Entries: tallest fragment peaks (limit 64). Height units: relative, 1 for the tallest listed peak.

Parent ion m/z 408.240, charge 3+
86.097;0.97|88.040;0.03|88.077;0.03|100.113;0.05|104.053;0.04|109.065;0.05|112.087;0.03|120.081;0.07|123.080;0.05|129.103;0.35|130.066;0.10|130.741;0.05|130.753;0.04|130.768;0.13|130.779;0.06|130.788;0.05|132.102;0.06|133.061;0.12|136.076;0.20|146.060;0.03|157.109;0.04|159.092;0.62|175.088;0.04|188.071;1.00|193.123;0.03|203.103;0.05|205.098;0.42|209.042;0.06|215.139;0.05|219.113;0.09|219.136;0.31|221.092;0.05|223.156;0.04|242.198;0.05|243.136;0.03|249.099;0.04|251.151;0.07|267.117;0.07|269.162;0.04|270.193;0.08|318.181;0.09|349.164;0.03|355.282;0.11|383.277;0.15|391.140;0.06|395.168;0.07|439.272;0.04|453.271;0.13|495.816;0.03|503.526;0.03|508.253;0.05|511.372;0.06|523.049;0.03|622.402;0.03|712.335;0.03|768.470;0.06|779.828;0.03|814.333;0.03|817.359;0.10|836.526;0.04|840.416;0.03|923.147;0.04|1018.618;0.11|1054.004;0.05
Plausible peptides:
- RLLKEQHLW (high, 99%)
PTMs: none; Molecular formula: C57H91N17O13; Share of listed intensity explained: 44%; Cleavages seen: 6 of 8; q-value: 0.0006; Protein match: Rho GTPase-activating protein 7 (DLC1, Q96QB1); Position in protein: 1384-1392; Species: Homo sapiens; Precursor neutral mass: 1221.698 Da; Order not shown by the fragments: R1-L2, E5-Q6
Explained peaks: 86.097: Imm-L/I, 159.092: Imm-W, 205.098: y(1), 383.277: b(3), 453.271: b(7)(2+), 355.282: a(3), 1018.618: b(8), 318.181: y(2), 270.193: b(2), 251.151: int(HL), 395.168: int(EQH), 511.372: b(4), 768.470: b(6), 242.198: a(2), 508.253: int(EQHL), 223.156: int(HL-CO), 712.335: y(5), 112.087: Imm-R-NH3, 622.402: b(5)-H2O

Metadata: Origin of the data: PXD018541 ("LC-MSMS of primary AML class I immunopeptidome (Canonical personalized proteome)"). The material is from Homo sapiens. Conditions of this sample: material: leukemic blasts; clinical group: acute myeloid leukemia; extract: MHC class I peptides. No protease step here; the peptides were measured undigested. Instrument = Q Exactive HF.